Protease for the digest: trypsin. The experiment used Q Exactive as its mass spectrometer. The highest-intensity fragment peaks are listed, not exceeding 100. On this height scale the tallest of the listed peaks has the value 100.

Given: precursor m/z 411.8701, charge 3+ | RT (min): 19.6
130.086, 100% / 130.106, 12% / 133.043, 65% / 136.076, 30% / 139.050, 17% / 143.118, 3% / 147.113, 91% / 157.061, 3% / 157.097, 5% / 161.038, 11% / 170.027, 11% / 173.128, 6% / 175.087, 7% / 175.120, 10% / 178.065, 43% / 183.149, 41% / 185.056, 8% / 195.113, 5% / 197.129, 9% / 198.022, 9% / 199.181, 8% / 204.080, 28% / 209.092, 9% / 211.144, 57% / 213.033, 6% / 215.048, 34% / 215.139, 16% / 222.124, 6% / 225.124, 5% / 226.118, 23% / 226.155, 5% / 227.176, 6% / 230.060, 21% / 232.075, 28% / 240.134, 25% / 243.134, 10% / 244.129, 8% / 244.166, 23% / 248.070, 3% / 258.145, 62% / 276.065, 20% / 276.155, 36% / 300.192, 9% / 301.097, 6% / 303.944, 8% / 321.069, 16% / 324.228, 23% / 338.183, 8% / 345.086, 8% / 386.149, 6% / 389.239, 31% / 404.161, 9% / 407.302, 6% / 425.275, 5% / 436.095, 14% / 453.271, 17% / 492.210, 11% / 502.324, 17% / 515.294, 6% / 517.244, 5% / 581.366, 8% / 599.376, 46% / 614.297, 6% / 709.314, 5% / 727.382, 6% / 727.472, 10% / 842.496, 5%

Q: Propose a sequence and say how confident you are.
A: AC(cam)C(cam)DKPLLQ(deam)K, 0.99

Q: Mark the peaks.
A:
130.086: y1-NH3
133.043: C(cam) immonium
147.113: y1
204.080: a2
232.075: b2
258.145: y2-H2O
276.155: y2
300.192: y5(2+)
324.228: int(PLL)
389.239: y3
404.161: int(C(cam)DK)
436.095: int(C(cam)C(cam)D)
453.271: int(PLLQ(deam))
502.324: y4
599.376: y5
727.472: y6
842.496: y7